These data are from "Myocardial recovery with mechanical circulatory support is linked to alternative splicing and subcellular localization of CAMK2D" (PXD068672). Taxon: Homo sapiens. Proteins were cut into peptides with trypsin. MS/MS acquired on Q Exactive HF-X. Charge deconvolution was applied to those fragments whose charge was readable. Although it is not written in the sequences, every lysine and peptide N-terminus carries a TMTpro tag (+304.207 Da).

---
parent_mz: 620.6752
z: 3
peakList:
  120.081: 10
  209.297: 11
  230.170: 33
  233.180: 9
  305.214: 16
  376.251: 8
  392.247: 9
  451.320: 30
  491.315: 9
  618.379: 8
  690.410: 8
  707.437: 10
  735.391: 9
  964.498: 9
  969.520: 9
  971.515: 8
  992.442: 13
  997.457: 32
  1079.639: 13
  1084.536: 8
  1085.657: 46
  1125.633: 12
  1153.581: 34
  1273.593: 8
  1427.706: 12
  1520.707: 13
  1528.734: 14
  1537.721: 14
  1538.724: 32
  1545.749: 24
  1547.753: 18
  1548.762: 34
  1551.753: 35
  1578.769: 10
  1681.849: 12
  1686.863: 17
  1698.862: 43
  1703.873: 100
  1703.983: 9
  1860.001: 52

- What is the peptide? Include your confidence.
  SVEDRFDQQK
Estimated confidence: 0.99

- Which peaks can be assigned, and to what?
  1860.00 (prec), 1153.58 (b7), 451.32 (y1), 305.21 (tag ion), 1125.63 (y6), 707.44 (y3), 120.08 (F immonium), 735.39 (b4), 392.25 (b1), 491.32 (b2), 690.41 (y3-NH3)

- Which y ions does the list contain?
  y1, y3 and y6.

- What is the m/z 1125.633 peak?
  You are looking at y6 at m/z 1125.633, which corresponds to the last 6 residues (RFDQQK), charge 1+.

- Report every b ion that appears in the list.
  b1, b2, b4 and b7.

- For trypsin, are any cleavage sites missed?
  The sequence shows 1: after R5.